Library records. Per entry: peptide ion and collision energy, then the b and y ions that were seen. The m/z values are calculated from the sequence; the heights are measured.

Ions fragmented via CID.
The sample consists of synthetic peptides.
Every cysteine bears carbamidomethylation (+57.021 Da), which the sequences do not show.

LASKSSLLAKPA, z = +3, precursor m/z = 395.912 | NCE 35
185.128	10 b2
187.108	7 y2
200.631	1 b4++
250.166	17 y5++
306.708	1 y6++
315.203	3 y3
344.205	8 b7++
386.240	30 y4
400.255	3 b4
499.324	22 y5
500.314	6 b10++
501.303	100 y10++
536.822	27 y11++
574.320	3 b6
687.404	16 b7
786.472	1 y8

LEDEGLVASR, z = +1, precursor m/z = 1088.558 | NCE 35
545.341	1 y5
602.362	34 y6
657.309	2 b6
731.405	100 y7
756.377	1 b7
846.432	39 y8

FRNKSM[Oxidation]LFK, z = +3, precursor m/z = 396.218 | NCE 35
147.113	31 y1
273.661	31 b4++
294.181	25 y2
304.177	12 b2
317.177	44 b5++
321.170	19 y5++
385.217	69 y6++
407.265	31 y3
418.220	12 b3
442.239	12 y7++
447.237	44 b7++
520.771	100 b8++
546.315	56 b4
554.301	81 y4
641.333	19 y5

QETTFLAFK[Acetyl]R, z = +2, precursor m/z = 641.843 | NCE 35
258.108	8 b2
345.224	23 y2
359.156	3 b3
460.204	3 b4
462.769	3 y7++
492.293	83 y3
513.293	3 y8++
563.330	100 y4
607.272	6 b5
676.414	67 y5
720.356	7 b6
791.393	7 b7
823.482	31 y6
924.530	15 y7
938.462	3 b8
1025.578	26 y8
1108.567	5 b9

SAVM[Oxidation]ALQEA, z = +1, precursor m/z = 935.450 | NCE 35
405.180	2 b4
460.240	4 y4
476.217	7 b5
531.277	3 y5
589.301	36 b6
678.313	8 y6
717.360	35 b7
777.381	5 y7
846.403	100 b8

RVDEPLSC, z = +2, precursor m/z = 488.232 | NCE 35
179.048	32 y1
266.081	73 y2
355.695	1 b6++
371.204	4 b3
379.165	2 y3
399.211	4 b7++
476.217	35 y4
500.246	35 b4
597.299	2 b5
605.260	2 y5
710.383	100 b6
797.415	56 b7

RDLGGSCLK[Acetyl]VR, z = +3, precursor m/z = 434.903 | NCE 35
175.119	24 y1
222.650	13 y3++
272.135	4 b2
274.187	64 y2
279.192	30 y4++
293.651	21 b6++
359.207	38 y5++
373.666	28 b7++
385.219	35 b3
402.723	12 y6++
430.208	4 b8++
442.241	4 b4
444.293	100 y3
499.262	13 b5
515.261	90 b9++
516.287	31 y9++
557.377	85 y4
564.795	68 b10++
573.800	13 y10++
586.294	18 b6
717.408	9 y5
746.325	22 b7
859.409	4 b8

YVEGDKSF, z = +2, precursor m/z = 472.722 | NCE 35
166.086	9 y1
253.118	2 y2
263.139	45 b2
277.134	1 y5++
341.656	2 y6++
381.213	7 y3
390.182	7 b7++
391.190	4 y7++
392.182	11 b3
449.203	5 b4
496.240	2 y4
553.262	21 y5
564.230	2 b5
682.304	100 y6
692.325	3 b6
779.357	10 b7
781.373	4 y7

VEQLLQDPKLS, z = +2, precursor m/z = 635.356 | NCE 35
219.134	3 y2
229.118	5 b2
347.229	2 y3
357.177	13 b3
400.729	1 y7++
444.282	55 y4
470.261	14 b4
521.301	18 y9++
526.293	8 b9++
559.309	28 y5
583.345	100 b5
585.822	10 y10++
687.367	30 y6
711.404	30 b6
800.451	25 y7
826.430	36 b7
913.535	14 y8
923.483	2 b8
1041.594	12 y9
1051.578	17 b9
1164.662	2 b10
1170.636	2 y10

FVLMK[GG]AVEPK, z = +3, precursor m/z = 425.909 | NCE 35
236.642	1 y4++
244.166	10 y2
247.144	17 b2
360.228	6 b3
367.207	7 b5++
373.208	6 y3
393.229	15 y6++
402.725	3 b6++
452.260	3 b7++
458.750	14 y7++
472.277	14 y4
491.269	6 b4
515.292	100 y8++
543.314	15 y5
565.307	4 b9++
785.452	2 y6
804.444	1 b6

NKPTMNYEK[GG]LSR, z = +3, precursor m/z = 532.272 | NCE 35
175.119	3 y1
243.145	8 b2
262.151	10 y2
309.190	3 y4++
340.198	3 b3
343.668	3 b6++
373.711	3 y5++
375.235	17 y3
425.200	6 b7++
441.246	4 b4
455.243	15 y6++
489.721	7 b8++
512.265	10 y7++
572.286	3 b5
577.785	2 y8++
610.790	9 b9++
617.373	22 y4
628.309	3 y9++
667.332	17 b10++
676.835	100 y10++
686.329	7 b6
710.848	4 b11++
740.882	10 y11++
746.416	14 y5
849.392	5 b7
909.479	3 y6
978.435	4 b8
1023.522	1 y7

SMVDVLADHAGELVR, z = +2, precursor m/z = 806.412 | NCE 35
274.187	3 y2
318.148	5 b3
387.271	13 y3
391.219	1 y7++
433.175	16 b4
448.733	4 y8++
484.729	3 b9++
516.314	6 y4
520.247	3 b10++
532.244	18 b5
540.793	11 y10++
548.758	2 b11++
573.336	29 y5
590.328	35 y11++
613.280	5 b12++
644.373	32 y6
645.328	14 b6
647.841	30 y12++
669.822	5 b13++
697.375	25 y13++
716.365	10 b7
719.356	12 b14++
762.896	10 y14++
781.432	59 y7
831.392	9 b8
896.458	51 y8
967.496	100 y9
968.451	45 b9
1039.488	21 b10
1080.580	70 y10
1096.509	7 b11
1179.648	13 y11
1225.552	16 b12
1294.675	22 y12
1338.636	6 b13
1393.743	3 y13
1437.704	16 b14

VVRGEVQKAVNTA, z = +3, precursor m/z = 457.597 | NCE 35
191.103	4 y2
199.144	2 b2
271.158	1 b5++
305.146	3 y3
320.692	6 b6++
355.245	2 b3
366.206	2 y7++
384.722	9 b7++
404.214	1 y4
412.267	56 b4
448.769	6 b8++
475.251	2 y5
484.288	8 b9++
533.822	32 b10++
541.309	10 b5
586.823	9 y11++
590.844	69 b11++
603.346	2 y6
640.378	6 b6
641.367	100 b12++
731.405	1 y7
768.436	5 b7

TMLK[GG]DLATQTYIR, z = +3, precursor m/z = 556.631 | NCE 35
175.119	7 y1
226.137	1 y3++
233.095	25 b2
276.661	2 y4++
288.203	6 y2
340.690	4 y5++
346.180	8 b3
352.176	4 b5++
391.214	22 y6++
408.718	4 b6++
426.732	6 y7++
444.236	14 b7++
451.266	20 y3
483.274	2 y8++
494.760	7 b8++
540.788	13 y9++
552.314	11 y4
588.317	6 b4
609.313	12 b10++
661.857	27 y10++
680.373	16 y5
690.845	4 b11++
703.344	14 b5
718.399	100 y11++
747.387	4 b12++
781.420	14 y6
783.919	5 y12++
816.428	5 b6
852.457	4 y7
887.466	16 b7
965.541	3 y8
988.513	2 b8